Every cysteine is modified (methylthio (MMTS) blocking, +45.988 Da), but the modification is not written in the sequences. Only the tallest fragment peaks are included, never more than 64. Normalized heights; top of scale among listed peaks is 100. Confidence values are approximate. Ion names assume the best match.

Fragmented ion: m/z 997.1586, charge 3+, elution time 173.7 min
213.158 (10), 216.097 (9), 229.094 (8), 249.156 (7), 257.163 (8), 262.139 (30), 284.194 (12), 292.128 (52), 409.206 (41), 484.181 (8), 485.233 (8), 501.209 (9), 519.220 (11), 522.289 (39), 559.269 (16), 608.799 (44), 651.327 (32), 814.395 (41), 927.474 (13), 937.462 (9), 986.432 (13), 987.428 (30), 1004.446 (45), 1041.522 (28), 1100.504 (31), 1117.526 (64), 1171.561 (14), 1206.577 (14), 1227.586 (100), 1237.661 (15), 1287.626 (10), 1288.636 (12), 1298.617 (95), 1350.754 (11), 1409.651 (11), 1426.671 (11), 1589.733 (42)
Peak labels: [(262.139, "y2"), (409.206, "y3"), (522.289, "y4"), (651.327, "y5"), (814.395, "y6"), (927.474, "y7"), (1041.522, "y8"), (1227.586, "y10"), (1298.617, "y11"), (1426.671, "y12"), (1589.733, "y13"), (519.220, "b5"), (1004.446, "b10"), (1117.526, "b11"), (1287.626, "b13"), (1409.651, "y12-NH3"), (501.209, "b5-H2O"), (986.432, "b10-H2O"), (987.428, "b10-NH3"), (1100.504, "b11-NH3"), (213.158, "internal IV"), (216.097, "internal TN"), (229.094, "internal NN"), (284.194, "internal AIV"), (292.128, "internal YQ"), (1288.636, "b13 13C")]
Ranking: {"TATNMVNNSAIVAIYQAGENIYELFDK": 0.99}
Modified residues: none
Elemental formula: C132H205N33O44S
Monoisotopic mass: 2988.4539 Da
Intensity explained: 84%
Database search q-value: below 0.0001
Stretches of unproven order: T1-M5, V6-A10, V12-A13, G18-E19, D26-K27

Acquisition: The sample material stems from Saccharomyces cerevisiae. The protease used was trypsin. The experiment used Q Exactive as its mass spectrometer.